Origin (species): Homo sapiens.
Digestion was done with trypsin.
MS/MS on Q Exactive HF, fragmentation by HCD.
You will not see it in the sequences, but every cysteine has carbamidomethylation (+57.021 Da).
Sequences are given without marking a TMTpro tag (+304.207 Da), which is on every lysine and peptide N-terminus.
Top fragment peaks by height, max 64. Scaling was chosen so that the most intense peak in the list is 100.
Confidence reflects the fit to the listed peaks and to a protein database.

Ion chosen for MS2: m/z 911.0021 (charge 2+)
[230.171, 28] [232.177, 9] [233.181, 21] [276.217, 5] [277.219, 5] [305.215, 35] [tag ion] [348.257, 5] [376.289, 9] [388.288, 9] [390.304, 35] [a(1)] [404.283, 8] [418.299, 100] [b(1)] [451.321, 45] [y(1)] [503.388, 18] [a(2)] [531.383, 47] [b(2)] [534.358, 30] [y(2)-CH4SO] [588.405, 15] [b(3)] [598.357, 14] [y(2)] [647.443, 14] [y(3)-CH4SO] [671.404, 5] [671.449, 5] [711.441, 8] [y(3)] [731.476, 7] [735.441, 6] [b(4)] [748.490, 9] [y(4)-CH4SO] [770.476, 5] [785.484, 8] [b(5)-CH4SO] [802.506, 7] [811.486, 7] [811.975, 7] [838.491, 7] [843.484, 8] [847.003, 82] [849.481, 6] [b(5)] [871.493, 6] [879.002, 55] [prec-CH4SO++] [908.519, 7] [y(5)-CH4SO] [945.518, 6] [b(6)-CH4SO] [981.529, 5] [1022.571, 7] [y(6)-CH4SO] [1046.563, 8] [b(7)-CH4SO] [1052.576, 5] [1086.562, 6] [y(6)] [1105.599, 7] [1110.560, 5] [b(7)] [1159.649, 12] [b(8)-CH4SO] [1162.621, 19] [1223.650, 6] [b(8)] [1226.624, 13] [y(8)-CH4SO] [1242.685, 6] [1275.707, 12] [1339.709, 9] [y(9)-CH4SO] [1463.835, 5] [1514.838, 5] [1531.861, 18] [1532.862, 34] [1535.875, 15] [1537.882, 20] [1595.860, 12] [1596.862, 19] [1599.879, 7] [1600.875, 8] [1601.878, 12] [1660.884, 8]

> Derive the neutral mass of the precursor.
1819.990 Da, the result of (m/z minus 1.00728) times 2.

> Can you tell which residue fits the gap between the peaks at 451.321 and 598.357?
The spacing of 147.036 matches methionine (M) with oxidation, whose residue mass is 147.035.

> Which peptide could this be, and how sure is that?
LIGM[Oxidation]NCTLM[Oxidation]K
Probability correct: 99%
Other possibilities: n/a
Looks chimeric with: VTQSNFAVGYK [z=2] - 671.404 -> y(3); 770.476 -> y(4); 981.529 -> b(6); 1052.576 -> b(7)